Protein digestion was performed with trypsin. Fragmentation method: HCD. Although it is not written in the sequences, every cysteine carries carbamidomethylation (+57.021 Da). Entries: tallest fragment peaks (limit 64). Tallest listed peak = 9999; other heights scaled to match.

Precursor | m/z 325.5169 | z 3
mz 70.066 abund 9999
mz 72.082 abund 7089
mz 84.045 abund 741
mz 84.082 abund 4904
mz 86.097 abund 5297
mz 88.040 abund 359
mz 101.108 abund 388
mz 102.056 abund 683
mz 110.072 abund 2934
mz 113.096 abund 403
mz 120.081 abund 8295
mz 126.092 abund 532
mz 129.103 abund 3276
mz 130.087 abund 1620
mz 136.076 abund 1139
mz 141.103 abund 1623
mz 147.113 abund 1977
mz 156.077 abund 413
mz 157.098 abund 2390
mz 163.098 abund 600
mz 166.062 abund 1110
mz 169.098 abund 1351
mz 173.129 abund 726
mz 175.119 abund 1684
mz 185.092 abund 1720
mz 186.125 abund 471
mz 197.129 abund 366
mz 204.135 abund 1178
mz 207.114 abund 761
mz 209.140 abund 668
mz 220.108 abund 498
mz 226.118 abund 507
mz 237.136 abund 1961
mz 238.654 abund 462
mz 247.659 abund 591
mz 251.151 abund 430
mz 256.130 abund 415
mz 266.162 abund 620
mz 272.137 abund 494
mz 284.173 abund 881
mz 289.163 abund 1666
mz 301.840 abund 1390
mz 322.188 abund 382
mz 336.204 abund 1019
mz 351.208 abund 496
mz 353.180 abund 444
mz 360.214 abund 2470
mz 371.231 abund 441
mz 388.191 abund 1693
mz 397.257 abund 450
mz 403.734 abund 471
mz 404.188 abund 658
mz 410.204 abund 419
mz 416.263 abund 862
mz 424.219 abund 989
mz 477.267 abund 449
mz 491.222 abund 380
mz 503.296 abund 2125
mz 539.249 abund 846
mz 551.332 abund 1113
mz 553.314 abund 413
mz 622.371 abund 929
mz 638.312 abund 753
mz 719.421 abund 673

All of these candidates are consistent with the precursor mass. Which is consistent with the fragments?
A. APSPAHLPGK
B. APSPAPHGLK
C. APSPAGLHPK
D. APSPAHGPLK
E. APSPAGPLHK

Candidate E, APSPAGPLHK. How many b and y ions match? 11 for A, 10 for B, 11 for C, 10 for D and 13 for E.

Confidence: 0.90
Labelled peaks: imm P = 70.066; imm L/I = 86.097; imm K-17 = 84.082; y1-18 = 129.103; imm H = 110.072; y7(2+) = 360.214; y1 = 147.113; a2 = 141.103; y1-17 = 130.087; y9(3+) = 301.840; b2 = 169.098; y5 = 551.332; b5 = 424.219; y6 = 622.371; y2 = 284.173; y7 = 719.421; y2-18 = 266.162; y4(2+) = 247.659; int(PAG) = 226.118; y8(2+) = 403.734; y3 = 397.257; b4 = 353.180; int(PSPAG) = 410.204; b3 = 256.130; imm K = 101.108